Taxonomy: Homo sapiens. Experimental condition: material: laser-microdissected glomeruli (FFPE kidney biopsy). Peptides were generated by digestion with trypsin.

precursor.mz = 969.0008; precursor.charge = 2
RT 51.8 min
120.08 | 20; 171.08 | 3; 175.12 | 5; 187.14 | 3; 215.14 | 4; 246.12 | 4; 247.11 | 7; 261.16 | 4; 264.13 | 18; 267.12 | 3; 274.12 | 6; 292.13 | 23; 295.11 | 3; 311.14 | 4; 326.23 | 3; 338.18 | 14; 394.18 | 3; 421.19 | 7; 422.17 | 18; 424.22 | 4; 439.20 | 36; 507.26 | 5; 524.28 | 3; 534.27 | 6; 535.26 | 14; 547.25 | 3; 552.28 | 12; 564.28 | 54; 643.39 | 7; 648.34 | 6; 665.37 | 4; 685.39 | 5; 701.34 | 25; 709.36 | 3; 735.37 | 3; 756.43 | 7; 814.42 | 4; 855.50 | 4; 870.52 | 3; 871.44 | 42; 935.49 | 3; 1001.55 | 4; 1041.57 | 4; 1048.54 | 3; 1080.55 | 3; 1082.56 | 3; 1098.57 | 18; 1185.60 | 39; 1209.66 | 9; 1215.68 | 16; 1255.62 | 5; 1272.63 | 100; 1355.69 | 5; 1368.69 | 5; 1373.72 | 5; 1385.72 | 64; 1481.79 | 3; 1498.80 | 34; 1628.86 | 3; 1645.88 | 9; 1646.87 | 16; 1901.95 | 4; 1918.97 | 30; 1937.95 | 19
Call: QYFLLSSQVGLHPEYR [0.99]
Error: +1.4 ppm
Cleavages seen: 12 of 15
Protein's organism: Homo sapiens
Precursor neutral mass: 1935.987 Da
Stretches of unproven order: Q1-Y2, Q8-V9, P13-E14
Identified fragments:
mz,ion
120.08,immonium F
175.12,y1
261.16,internal-FL
264.13,a2
274.12,b2-H2O
292.13,b2
311.14,internal-YF
338.18,y2
421.19,b3-H2O
422.17,b3-NH3
424.22,internal-YFL
439.20,b3
524.28,a4
534.27,b4-H2O
535.26,b4-NH3
547.25,y4-NH3
552.28,b4
564.28,y4
648.34,b5-NH3
665.37,b5
701.34,y5
735.37,b6-NH3
814.42,y6
871.44,y7
1048.54,b9-H2O
1098.57,y9
1185.60,y10
1272.63,y11
1368.69,y12-NH3
1373.72,b12
1385.72,y12
1481.79,y13-NH3
1498.80,y13
1645.88,y14
1646.87,y14 isotope